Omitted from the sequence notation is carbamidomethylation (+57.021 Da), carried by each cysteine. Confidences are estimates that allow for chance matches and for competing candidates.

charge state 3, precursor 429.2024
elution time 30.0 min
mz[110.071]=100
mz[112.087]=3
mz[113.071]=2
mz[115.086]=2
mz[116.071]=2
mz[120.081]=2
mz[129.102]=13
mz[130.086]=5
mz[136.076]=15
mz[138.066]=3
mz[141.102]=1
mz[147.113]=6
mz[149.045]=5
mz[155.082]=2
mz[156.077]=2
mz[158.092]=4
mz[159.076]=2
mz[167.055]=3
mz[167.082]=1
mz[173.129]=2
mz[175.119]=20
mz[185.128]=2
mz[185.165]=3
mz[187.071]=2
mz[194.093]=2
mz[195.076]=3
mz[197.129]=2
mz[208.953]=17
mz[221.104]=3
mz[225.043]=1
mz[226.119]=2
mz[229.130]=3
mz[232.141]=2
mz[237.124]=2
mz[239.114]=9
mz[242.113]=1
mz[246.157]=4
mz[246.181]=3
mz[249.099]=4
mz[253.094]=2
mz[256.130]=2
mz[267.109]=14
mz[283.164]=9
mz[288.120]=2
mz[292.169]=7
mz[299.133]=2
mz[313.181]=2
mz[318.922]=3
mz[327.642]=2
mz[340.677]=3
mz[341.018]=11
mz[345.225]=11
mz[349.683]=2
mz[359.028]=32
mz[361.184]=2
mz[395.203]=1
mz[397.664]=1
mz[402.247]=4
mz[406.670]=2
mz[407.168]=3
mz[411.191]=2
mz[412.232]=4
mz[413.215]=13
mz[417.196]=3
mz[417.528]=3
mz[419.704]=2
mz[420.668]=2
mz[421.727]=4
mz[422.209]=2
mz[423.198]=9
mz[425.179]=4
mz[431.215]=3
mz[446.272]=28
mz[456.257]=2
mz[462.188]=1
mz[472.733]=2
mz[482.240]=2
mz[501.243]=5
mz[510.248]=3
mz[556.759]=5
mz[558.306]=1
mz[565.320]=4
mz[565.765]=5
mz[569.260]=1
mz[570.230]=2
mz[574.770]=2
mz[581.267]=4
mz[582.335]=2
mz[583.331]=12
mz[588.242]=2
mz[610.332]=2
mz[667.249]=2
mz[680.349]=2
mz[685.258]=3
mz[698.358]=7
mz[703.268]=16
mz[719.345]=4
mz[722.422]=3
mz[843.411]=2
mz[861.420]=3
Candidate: HEGTYDHTVAR, 99%
PTMs: none
Elemental formula: C54H80N18O19
Theoretical neutral mass: 1284.5847 Da
Precursor error: +0.5 ppm
Bonds covered: 9 of 10
Source protein: 23S rRNA (Uracil(1939)-C(5))-methyltransferase RlmD (rlmD, A0A857DIF0)
Location: 8-18
Organism: Dehalobacter restrictus
Neutral mass: 1284.585 Da
Ions assigned: y1 at 175.119; y2 at 246.157; y3 at 345.225; y4 at 446.272; y5 at 583.331; y5^2 at 292.169; y6 at 698.358; y6^2 at 349.683; y7 at 861.420; y7^2 at 431.215; y9^2 at 510.248; y10^2 at 574.770; b2 at 267.109; b4 at 425.179; b5 at 588.242; b6 at 703.268; b7^2 at 420.668; y1-NH3 at 158.092; y2-NH3 at 229.130; y5-H2O at 565.320; y5-H2O^2 at 283.164; y6-H2O at 680.349; y6-H2O^2 at 340.677; y7-H2O at 843.411; y7-H2O^2 at 422.209; y8-H2O^2 at 472.733; y9-H2O^2 at 501.243; y10-H2O^2 at 565.765; b2-H2O at 249.099; b4-H2O at 407.168; b5-H2O at 570.230; b6-H2O at 685.258; b8-H2O^2 at 462.188; a2 at 239.114; prec-H2O^3 at 423.198; internal GT at 159.076; internal EG at 187.071; internal DH at 253.094; internal EGT at 288.120; Imm-H at 110.071; Imm-R-NH3 at 112.087; Imm-Y at 136.076

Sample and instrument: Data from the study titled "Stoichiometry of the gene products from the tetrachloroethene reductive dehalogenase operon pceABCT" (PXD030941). The sample comes from Dehalobacter restrictus. Protein digestion was performed with trypsin. Peptides were fragmented with HCD and the spectra were recorded on Orbitrap Exploris 480.